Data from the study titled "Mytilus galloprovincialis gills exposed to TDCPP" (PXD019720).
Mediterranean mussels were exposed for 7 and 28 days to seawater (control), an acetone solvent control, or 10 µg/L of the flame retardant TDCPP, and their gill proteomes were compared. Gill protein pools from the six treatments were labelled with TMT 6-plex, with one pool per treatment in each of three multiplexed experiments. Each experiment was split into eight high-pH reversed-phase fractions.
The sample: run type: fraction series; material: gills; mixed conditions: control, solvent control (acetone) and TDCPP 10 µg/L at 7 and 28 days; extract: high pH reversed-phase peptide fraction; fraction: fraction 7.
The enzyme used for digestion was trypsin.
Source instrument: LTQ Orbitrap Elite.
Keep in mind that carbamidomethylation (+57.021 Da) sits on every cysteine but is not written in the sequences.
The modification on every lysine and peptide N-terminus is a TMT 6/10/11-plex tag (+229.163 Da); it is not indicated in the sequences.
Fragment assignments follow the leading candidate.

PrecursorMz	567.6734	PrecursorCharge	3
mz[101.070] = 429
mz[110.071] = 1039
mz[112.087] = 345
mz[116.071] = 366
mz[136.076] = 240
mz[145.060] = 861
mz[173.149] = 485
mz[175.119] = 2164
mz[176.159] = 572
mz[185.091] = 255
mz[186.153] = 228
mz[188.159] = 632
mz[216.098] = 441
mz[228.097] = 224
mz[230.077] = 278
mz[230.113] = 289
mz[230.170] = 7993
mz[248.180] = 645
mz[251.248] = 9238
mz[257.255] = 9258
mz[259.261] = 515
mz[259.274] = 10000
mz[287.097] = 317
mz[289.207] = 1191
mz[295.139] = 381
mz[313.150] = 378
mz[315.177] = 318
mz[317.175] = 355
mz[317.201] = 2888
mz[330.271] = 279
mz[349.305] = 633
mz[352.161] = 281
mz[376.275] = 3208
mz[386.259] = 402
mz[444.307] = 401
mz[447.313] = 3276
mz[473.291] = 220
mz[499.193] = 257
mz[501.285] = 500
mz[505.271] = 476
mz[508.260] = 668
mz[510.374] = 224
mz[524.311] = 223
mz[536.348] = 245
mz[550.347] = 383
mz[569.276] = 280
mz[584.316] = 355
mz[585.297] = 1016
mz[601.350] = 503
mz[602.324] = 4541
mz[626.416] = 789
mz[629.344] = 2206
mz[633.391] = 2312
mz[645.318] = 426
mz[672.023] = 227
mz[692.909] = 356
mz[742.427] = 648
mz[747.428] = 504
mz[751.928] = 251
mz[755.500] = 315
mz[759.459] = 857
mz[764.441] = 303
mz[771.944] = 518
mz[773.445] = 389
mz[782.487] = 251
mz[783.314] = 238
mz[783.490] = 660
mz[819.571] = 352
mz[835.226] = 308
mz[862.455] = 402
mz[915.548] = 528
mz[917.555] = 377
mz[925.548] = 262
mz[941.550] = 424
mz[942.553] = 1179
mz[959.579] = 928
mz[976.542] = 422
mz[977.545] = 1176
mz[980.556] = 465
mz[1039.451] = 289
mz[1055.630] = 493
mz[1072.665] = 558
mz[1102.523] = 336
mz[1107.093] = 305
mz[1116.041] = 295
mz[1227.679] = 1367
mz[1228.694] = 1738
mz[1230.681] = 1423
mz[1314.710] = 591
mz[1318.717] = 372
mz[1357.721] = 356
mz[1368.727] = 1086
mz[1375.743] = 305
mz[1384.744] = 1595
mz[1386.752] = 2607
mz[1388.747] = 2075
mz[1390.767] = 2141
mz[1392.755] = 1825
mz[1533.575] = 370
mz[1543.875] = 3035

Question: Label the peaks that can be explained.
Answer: 175.119 = y1 +R | 505.271 = y4 +TTQ | 602.324 = y5 +P | 959.579 = y6 +K | 1072.665 = y7 +L | 692.909 = y10++ +PSQ | 317.201 = b1 +S | 501.285 = b3 +PS | 629.344 = b4 +Q | 742.427 = b5 +L | 550.347 = b6++ +K | 584.316 = y5-H2O | 585.297 = y5-NH3 | 942.553 = y6-NH3 | 1055.630 = y7-NH3 | 289.207 = a1 | 386.259 = a2 | 473.291 = a3 | 601.350 = a4 | 101.070 = imm. Q | 112.087 = imm. R-NH3 | 230.170 = tag ion

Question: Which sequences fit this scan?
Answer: SPSQLKPTTQR, probability 99%

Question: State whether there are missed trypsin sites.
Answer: None were missed.

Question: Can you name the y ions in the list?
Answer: y1, y4, y5, y6, y7 and y10.

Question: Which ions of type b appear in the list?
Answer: b1, b3, b4, b5 and b6.